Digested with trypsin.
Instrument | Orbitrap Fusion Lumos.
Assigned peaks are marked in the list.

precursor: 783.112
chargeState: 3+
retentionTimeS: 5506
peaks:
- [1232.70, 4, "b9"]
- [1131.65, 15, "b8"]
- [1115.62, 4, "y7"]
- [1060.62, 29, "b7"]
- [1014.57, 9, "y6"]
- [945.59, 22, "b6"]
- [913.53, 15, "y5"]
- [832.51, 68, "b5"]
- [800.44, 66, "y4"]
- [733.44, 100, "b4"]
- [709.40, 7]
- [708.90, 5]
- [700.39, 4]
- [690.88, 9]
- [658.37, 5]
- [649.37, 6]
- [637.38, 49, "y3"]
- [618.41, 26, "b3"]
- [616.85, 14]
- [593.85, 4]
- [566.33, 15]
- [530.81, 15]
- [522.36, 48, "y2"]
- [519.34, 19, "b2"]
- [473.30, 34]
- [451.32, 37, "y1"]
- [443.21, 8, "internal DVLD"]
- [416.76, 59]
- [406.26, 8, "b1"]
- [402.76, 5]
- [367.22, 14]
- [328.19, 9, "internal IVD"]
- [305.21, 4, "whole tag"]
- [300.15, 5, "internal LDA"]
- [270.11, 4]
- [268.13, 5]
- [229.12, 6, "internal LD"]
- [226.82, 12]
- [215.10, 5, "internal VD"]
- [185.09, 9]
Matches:
* (tmtpro)-TIVDVLDATTTLYN(deam)AK(tmtpro) [99%]
Matched intensity: 71%
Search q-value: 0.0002
Order not fixed by the main ion series: none